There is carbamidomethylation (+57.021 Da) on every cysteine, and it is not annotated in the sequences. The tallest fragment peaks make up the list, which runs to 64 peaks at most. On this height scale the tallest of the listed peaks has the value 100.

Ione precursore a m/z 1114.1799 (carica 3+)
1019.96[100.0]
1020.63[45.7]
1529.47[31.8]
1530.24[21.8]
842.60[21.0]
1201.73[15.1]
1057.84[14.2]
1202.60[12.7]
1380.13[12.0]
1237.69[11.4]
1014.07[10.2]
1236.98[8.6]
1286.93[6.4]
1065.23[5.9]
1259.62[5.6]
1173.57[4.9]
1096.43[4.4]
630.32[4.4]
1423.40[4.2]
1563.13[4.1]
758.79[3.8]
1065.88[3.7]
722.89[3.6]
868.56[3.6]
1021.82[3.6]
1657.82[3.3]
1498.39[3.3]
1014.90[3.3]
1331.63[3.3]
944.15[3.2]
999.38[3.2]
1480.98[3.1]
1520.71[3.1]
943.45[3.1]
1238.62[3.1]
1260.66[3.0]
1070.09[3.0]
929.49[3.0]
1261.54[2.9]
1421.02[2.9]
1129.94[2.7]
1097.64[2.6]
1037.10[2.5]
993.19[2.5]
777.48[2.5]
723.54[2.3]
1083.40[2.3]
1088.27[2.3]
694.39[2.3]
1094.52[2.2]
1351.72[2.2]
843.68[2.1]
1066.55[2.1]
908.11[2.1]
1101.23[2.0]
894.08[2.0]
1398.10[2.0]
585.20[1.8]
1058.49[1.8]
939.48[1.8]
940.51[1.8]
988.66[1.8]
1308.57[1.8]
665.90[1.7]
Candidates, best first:
  LGIPDSGEVAGSEGGETTPAAGGAPAEGEEGKDEAK	strong
Modified residues: none
Molecular formula: C137H218N38O59
Monoisotopic mass: 3339.5226 Da
Explained intensity: 51%
Backbone bonds with an ion: 11 of 35
Precursor neutral mass: 3339.518 Da
Matched peaks: 1259.62 [y12]; 694.39 [y14^2+]; 722.89 [y15^2+]; 842.60 [y18^2+]; 1065.23 [y23^2+]; 1201.73 [y26^2+]; 1236.98 [y27^2+]; 1423.40 [y31^2+]; 1529.47 [y33^2+]; 1019.96 [y33^3+]; 1057.84 [y34^3+]; 868.56 [b9]; 939.48 [b10]; 1083.40 [b12]; 1657.82 [b18]; 1014.07 [y33-18^3+]; 1260.66 [y12 isotope]

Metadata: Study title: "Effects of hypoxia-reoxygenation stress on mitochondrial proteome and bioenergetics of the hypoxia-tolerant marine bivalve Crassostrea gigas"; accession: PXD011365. Species sampled: Magallana gigas. Recorded for this sample: material: gill mitochondria; extract: phosphoprotein-enriched mitochondrial proteins. Protein cleavage by trypsin. Fragment masses are of low resolution, good to about 0.5 m/z.